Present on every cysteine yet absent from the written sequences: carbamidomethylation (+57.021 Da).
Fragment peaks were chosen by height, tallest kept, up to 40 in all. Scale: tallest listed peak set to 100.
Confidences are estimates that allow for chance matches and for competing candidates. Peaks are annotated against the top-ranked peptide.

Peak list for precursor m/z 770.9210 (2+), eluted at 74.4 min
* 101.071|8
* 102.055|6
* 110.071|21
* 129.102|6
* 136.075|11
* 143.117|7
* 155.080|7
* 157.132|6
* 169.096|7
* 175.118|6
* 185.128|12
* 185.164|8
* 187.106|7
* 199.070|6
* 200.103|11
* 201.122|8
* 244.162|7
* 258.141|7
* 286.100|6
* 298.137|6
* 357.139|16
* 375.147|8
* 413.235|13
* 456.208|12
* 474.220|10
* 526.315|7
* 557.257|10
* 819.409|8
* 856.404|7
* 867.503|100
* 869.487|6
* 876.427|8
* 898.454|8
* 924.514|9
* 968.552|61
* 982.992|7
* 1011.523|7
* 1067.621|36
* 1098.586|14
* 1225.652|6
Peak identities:
- 175.118: y1
- 867.503: y8
- 968.552: y9
- 1067.621: y10
- 187.106: b2
- 474.220: b5
- 169.096: b2-H2O
- 298.137: b3-H2O
- 456.208: b5-H2O
- 200.103: int(AQ)
- 201.122: int(VT)
- 101.071: imm(Q)
- 102.055: imm(E)
Sequence: VSESAVTPAQSPVLR (strong, 90%)
Modified residues: none
Monoisotopic mass: 1539.8257 Da
Backbone bonds with an ion: 5 of 14
Protein: Polypyrimidine tract-binding protein 2 (PTBP2, Q9UKA9)
Residues: 168-182
Organism: Homo sapiens
Stretches of unproven order: V1-S2, E3-A5, P8-L14

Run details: Sample species: Homo sapiens. Fragmentation by HCD.